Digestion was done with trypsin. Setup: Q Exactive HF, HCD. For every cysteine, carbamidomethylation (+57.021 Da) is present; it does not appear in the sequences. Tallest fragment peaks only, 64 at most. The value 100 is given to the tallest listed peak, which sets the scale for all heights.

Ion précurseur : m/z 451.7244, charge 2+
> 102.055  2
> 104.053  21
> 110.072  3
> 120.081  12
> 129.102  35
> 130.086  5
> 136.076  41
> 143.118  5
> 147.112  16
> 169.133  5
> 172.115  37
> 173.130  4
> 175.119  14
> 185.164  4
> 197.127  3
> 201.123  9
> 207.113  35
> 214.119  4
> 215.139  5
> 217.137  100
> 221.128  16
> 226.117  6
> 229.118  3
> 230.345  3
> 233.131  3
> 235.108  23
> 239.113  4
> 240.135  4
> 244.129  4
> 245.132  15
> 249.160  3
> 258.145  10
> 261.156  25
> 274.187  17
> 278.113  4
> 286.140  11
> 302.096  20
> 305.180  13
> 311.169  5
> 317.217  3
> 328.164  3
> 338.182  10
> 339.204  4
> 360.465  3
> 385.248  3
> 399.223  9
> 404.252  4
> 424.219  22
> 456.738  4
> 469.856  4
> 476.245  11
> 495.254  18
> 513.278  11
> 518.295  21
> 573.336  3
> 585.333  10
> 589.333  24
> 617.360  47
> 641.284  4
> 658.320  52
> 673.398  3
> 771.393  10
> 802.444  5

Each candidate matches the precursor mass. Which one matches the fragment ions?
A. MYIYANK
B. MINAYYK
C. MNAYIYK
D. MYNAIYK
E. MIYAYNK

E, namely MIYAYNK.

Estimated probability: 99%
Explained peaks: y1 +K = 147.112; y2 +N = 261.156; y3 +Y = 424.219; y4 +A = 495.254; y5 +Y = 658.320; b2 +MI = 245.132; y1-H2O = 129.102; y1-NH3 = 130.086; y2-NH3 = 244.129; a2 = 217.137; immonium M = 104.053; immonium Y = 136.076